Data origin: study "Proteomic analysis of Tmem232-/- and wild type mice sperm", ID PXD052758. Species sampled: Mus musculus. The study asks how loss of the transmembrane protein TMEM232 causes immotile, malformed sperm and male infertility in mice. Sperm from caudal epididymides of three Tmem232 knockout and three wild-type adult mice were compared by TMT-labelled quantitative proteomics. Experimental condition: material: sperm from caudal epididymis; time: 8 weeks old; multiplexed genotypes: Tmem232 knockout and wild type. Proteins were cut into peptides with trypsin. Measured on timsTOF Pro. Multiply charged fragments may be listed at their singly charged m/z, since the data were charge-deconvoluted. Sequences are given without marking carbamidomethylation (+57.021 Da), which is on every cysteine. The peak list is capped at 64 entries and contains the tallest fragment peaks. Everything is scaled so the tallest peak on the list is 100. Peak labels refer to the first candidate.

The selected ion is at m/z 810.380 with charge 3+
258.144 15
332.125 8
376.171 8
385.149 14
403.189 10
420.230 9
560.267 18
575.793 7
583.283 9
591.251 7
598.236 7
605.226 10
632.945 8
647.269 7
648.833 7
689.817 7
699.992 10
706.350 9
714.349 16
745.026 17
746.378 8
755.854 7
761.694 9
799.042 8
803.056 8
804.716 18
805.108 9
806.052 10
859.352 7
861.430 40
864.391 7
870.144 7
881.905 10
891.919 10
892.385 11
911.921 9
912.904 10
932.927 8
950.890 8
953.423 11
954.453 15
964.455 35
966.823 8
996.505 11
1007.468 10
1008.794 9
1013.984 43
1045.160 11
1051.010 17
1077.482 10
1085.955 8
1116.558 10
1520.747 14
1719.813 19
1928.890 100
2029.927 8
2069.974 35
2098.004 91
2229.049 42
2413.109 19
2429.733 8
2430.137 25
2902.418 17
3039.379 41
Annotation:
  332.13 b3
  385.15 b4-H2O
  648.83 y10++
  881.91 y14-H2O++
  964.46 y15++
  1013.98 y16++
  1520.75 y12
  2098.00 y17
  2229.05 y18
Assignment: EAMAVFMEHSFKDENQQFLK
Match confidence: 0.90
PTMs: none | Chemical formula: C108H161N27O33S2 | Share of listed intensity explained: 26% | Cleavages seen: 6 of 19 | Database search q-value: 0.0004